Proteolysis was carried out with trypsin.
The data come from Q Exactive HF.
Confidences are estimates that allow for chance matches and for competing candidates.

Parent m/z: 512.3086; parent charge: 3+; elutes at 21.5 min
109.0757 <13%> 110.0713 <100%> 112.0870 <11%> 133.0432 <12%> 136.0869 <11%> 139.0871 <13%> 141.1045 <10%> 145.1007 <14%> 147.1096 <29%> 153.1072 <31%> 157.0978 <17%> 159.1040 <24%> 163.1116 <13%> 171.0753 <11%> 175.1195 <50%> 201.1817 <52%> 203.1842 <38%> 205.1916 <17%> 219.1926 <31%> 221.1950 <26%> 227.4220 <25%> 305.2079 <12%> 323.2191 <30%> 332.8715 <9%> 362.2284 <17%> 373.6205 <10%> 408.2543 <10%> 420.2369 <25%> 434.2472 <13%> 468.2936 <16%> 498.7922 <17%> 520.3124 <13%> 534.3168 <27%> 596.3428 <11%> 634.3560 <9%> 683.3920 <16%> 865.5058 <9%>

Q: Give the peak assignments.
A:
* 175.1195 = y1 +R
* 468.2936 = y4 +PPV
* 596.3428 = y6 +GA
* 683.3920 = y7 +S
* 420.2369 = b1 +[iTRAQ8plex]-D
* 498.7922 = b4++ +K[iTRAQ8plex]SG
* 534.3168 = b5++ +A
* 112.0870 = immonium R-NH3

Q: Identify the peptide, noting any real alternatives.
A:
1. [iTRAQ8plex]-DK[iTRAQ8plex]SGAPPVR (0.99)

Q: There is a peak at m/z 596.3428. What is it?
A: That peak, m/z 596.3428, is y6: the last 6 residues (GAPPVR), charge 1+.